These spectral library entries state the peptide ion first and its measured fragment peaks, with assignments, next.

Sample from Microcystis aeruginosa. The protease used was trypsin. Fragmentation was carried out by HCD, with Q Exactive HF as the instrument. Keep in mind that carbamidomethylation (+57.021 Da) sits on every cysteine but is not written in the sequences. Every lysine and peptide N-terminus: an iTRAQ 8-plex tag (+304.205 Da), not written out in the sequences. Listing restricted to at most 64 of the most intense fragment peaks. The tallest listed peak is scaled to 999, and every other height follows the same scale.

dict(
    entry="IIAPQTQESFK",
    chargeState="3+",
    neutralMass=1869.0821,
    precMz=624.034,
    mass=np.array([101.071, 129.102, 139.087, 141.093, 141.102, 143.100, 145.100, 145.110, 147.109, 149.117, 159.103, 160.088, 161.110, 163.098, 163.111, 165.118, 166.101, 169.097, 175.119, 188.110, 195.076, 198.124, 201.183, 203.184, 205.190, 207.112, 212.103, 213.087, 215.121, 219.193, 221.194, 223.201, 226.118, 230.113, 258.108, 305.209, 309.155, 323.219, 327.166, 364.245, 376.245, 390.298, 404.279, 418.294, 451.315, 491.312, 503.383, 531.378, 533.320, 564.400, 574.421, 591.337, 598.383, 602.415, 620.365, 638.379, 685.416, 704.422, 751.463, 803.491, 814.459, 827.527, 942.525, 944.512]),
    I=np.array([172, 67, 129, 205, 146, 356, 176, 243, 290, 133, 90, 137, 124, 114, 104, 70, 70, 81, 247, 81, 78, 77, 698, 327, 155, 68, 153, 66, 72, 515, 241, 145, 464, 190, 68, 424, 216, 109, 117, 138, 63, 195, 71, 998, 839, 115, 63, 691, 62, 119, 69, 113, 204, 999, 94, 256, 271, 140, 102, 61, 120, 110, 159, 99]),
    label=["immonium Q", "", "", "", "", "", "", "", "", "", "", "", "", "", "", "", "", "", "", "", "", "", "", "", "", "", "", "", "", "", "", "", "", "", "", "whole tag", "PQT-H2O internal", "", "PQT internal", "", "", "a1", "", "b1", "y1", "", "a2", "b2", "", "", "a3", "", "y2", "b3", "", "", "y3", "", "", "", "y4", "b5", "", ""]
)
ID confidence: 99%

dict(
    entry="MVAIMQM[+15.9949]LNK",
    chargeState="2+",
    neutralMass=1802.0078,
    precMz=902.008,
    mass=np.array([136.075, 139.086, 141.093, 141.102, 143.100, 145.100, 145.109, 147.109, 149.116, 157.097, 159.104, 160.087, 161.110, 163.098, 163.111, 175.119, 199.108, 201.183, 203.183, 205.190, 211.144, 213.087, 219.193, 221.194, 223.201, 227.102, 255.087, 259.093, 305.208, 308.195, 340.186, 376.243, 408.252, 418.293, 420.235, 434.250, 436.248, 437.241, 451.314, 468.272, 507.323, 535.317, 564.396, 565.353, 581.316, 587.345, 606.354, 615.338, 652.358, 677.409, 678.432, 719.439, 783.396, 841.436, 850.477, 870.011, 896.480, 918.549, 978.530, 1005.585, 1020.578, 1053.514, 1166.599, 1434.795]),
    I=np.array([102, 230, 385, 94, 452, 248, 306, 534, 233, 117, 183, 126, 111, 135, 130, 95, 105, 999, 716, 381, 97, 108, 521, 335, 179, 159, 104, 99, 492, 94, 93, 95, 159, 103, 109, 338, 850, 386, 868, 296, 105, 446, 127, 124, 170, 122, 549, 365, 286, 296, 94, 374, 395, 149, 147, 140, 291, 240, 129, 96, 102, 314, 198, 131]),
    label=["", "", "", "", "", "", "", "", "", "", "", "", "", "", "", "", "", "", "", "", "", "", "", "", "", "", "", "", "whole tag", "", "", "", "a1", "", "", "", "b1", "", "y1", "", "a2", "b2", "", "y2", "", "", "b3", "", "", "", "y3", "b4", "", "", "b5", "", "", "", "b6", "", "y6-CH4SO", "", "", ""]
)
ID confidence: 99%

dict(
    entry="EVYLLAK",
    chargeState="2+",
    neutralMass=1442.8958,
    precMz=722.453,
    mass=np.array([129.102, 130.086, 136.076, 139.087, 141.093, 141.103, 143.100, 143.109, 145.100, 145.110, 147.109, 149.117, 157.098, 159.104, 160.088, 161.111, 162.095, 163.098, 163.111, 165.118, 166.102, 175.119, 186.104, 188.110, 188.150, 201.183, 203.184, 205.190, 219.194, 221.194, 223.201, 233.132, 263.139, 277.155, 304.171, 304.226, 305.209, 315.138, 392.183, 406.256, 417.254, 418.295, 433.252, 434.252, 451.315, 478.202, 505.327, 522.352, 533.321, 635.437, 668.389, 695.387, 696.384, 748.521, 781.472, 809.467, 911.585, 922.553, 993.592, 1010.651, 1139.694, 1281.777, 1283.774, 1299.798]),
    I=np.array([30, 30, 126, 101, 200, 52, 240, 54, 172, 204, 238, 110, 36, 82, 59, 85, 29, 83, 99, 39, 76, 36, 33, 58, 29, 838, 413, 241, 438, 213, 117, 43, 27, 29, 37, 42, 170, 32, 34, 92, 33, 51, 40, 999, 398, 34, 109, 253, 419, 154, 118, 30, 500, 100, 70, 385, 116, 200, 83, 58, 203, 29, 35, 27]),
    label=["", "", "immonium Y", "", "", "", "", "", "", "", "", "", "", "", "", "", "", "", "", "", "", "", "", "", "", "", "", "", "", "", "", "", "VY internal", "YL internal", "", "", "whole tag", "", "", "a1", "", "", "", "b1", "y1", "", "a2", "y2", "b2", "y3", "a3", "", "b3", "y4", "a4", "b4", "y5", "b5", "b6", "y6", "", "", "", ""]
)
ID confidence: 99%

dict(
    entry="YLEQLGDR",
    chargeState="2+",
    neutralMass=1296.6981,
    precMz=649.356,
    mass=np.array([101.071, 102.055, 112.087, 136.076, 139.086, 141.093, 141.102, 143.100, 145.100, 145.109, 147.109, 149.116, 157.097, 158.092, 159.104, 160.088, 161.110, 162.095, 163.098, 163.111, 165.117, 166.101, 175.119, 187.090, 201.183, 203.184, 205.190, 219.193, 221.194, 223.201, 255.086, 257.092, 259.093, 265.140, 288.203, 304.226, 305.209, 362.229, 378.717, 403.243, 404.279, 418.294, 420.235, 440.278, 451.320, 451.776, 459.788, 468.274, 588.310, 710.401, 717.348, 819.455, 830.436, 893.451, 928.474, 992.527, 993.500, 995.456, 1041.561, 1150.550, 1151.575, 1153.582, 1155.602, 1157.545]),
    I=np.array([82, 92, 119, 189, 82, 203, 124, 245, 210, 166, 244, 100, 63, 193, 106, 165, 131, 105, 215, 163, 75, 119, 833, 88, 635, 269, 164, 339, 151, 75, 457, 273, 999, 66, 64, 66, 224, 68, 156, 176, 127, 127, 70, 150, 244, 63, 72, 160, 65, 62, 60, 61, 123, 65, 144, 132, 386, 216, 110, 64, 66, 89, 63, 185]),
    label=["immonium Q", "immonium E", "immonium R-NH3", "immonium Y", "", "", "", "", "", "", "", "", "", "y1-NH3", "", "", "", "", "", "", "", "", "y1", "", "", "", "", "", "", "", "", "", "", "", "", "", "", "", "", "", "", "", "", "a1", "", "", "", "b1", "y5", "b3", "y6", "", "y7", "", "", "", "", "", "", "", "", "", "", ""]
)
ID confidence: 99%